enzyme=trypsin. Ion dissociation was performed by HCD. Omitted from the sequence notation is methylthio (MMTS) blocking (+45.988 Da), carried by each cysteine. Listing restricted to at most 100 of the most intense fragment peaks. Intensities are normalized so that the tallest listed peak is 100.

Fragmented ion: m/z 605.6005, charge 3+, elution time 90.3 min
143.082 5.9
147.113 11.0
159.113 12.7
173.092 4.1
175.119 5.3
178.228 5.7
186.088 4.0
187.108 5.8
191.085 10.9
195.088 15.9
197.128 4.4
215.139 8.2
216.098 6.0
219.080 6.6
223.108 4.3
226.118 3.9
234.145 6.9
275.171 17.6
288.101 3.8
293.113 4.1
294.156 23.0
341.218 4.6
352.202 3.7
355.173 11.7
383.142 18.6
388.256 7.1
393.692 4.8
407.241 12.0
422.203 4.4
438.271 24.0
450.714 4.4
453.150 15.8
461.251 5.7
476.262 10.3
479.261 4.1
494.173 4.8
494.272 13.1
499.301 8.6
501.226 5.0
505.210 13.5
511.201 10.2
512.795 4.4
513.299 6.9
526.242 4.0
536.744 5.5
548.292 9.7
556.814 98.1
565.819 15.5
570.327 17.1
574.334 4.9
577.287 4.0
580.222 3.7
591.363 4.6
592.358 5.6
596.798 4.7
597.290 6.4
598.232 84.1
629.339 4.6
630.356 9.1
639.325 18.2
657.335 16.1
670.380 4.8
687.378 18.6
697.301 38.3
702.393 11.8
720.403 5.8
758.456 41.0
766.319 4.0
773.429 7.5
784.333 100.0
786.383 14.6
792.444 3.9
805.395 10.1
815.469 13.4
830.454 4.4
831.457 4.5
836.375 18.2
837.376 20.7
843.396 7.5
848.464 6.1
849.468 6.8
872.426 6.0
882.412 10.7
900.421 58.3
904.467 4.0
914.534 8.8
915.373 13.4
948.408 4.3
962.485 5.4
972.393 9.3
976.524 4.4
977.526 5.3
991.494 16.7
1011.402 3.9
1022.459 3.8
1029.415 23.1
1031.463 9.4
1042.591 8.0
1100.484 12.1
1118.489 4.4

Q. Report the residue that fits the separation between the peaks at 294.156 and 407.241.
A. The interval measures 113.085 and matches leucine or isoleucine (L/I), residue mass 113.084.

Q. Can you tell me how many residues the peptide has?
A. It contains 17 residues.

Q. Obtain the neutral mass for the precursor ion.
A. The value is 1813.780 Da, the product of (m/z − 1.00728) and 3.

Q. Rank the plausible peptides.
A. GHVLSYEGGMSVSQCSK
Match confidence: 0.99

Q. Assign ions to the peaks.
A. 147.113 (y1), 159.113 (int. SV-CO), 187.108 (int. SV), 191.085 (int. MS-CO), 195.088 (b2), 216.098 (int. SQ), 219.080 (int. MS), 234.145 (y2), 293.113 (int. YE), 294.156 (b3), 383.142 (y3), 393.692 (b7^2), 407.241 (b4), 422.203 (b8^2), 450.714 (b9^2), 476.262 (b5-H2O), 494.173 (y4-NH3), 494.272 (b5), 511.201 (y4), 580.222 (y5-H2O), 598.232 (y5), 629.339 (a6), 639.325 (b6-H2O), 657.335 (b6), 697.301 (y6), 766.319 (y7-H2O), 784.333 (y7), 786.383 (b7), 843.396 (b8), 872.426 (a9), 882.412 (b9-H2O), 900.421 (b9), 915.373 (y8), 972.393 (y9), 1011.402 (y10-H2O), 1029.415 (y10), 1031.463 (b10), 1100.484 (b11-H2O), 1118.489 (b11)
Further peaks fit a co-eluting peptide: EIVHIQAGQCGNQIGAK, 3+, precursor 604.63. Ions: 275.171 (y3), 388.256 (y4), 479.261 (b4), 630.356 (y6), 687.378 (y7), 720.403 (b6), 836.375 (y8), 848.464 (b8), 976.524 (b9)